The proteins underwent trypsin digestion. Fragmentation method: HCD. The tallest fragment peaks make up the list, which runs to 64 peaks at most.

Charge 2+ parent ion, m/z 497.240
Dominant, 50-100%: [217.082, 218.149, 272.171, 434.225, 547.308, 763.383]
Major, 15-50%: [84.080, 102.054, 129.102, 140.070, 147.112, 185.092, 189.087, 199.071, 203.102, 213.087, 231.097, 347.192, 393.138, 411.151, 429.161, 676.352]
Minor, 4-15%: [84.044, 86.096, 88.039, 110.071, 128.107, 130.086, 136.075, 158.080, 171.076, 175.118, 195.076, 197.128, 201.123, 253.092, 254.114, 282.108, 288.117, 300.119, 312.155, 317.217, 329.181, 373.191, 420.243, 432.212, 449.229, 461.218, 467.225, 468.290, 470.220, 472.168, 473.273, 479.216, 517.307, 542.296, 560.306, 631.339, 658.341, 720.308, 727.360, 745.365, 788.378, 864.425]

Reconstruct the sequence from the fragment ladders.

In neutral form, the 2+ precursor at m/z 497.240 has a mass of 992.465 Da.

Here is the y series, read from the C-terminus and starting from water plus a proton (19.018):
y1 147.112: +128.094 = K
y2 218.149: +71.037 = A
y3 347.192: +129.043 = E
y4 434.225: +87.033 = S
y5 547.308: +113.083 = L/I
y6 676.352: +129.044 = E
y7 763.383: +87.031 = S
y8 864.425: +101.042 = T
From the end of the y ladder to the whole peptide (MH+): 129.05 = E

The peptide assignment is ETSELSEAK, for which the calculated mass is 992.466 Da. The masses do not tell L from I, so that choice is not read from the ladders.

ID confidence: very high
Annotated peaks: immonium E-H2O (84.044), immonium K-NH3 (84.080), immonium L/I (86.096), a1 (102.054), y1-H2O (129.102), y1-NH3 (130.086), y1 (147.112), internal TS-H2O (171.076), internal TS (189.087), internal SE-H2O (199.071), y2-NH3 (201.123), a2 (203.102), b2-H2O (213.087), internal SE (217.082), y2 (218.149), b2 (231.097), internal SEA (288.117), b3-H2O (300.119), y3-H2O (329.181), y3 (347.192), y7-H2O++ (373.191), b4-H2O (429.161), y4 (434.225), y5 (547.308), y6-H2O (658.341), y6 (676.352), y7-H2O (745.365), y7 (763.383), y8 (864.425)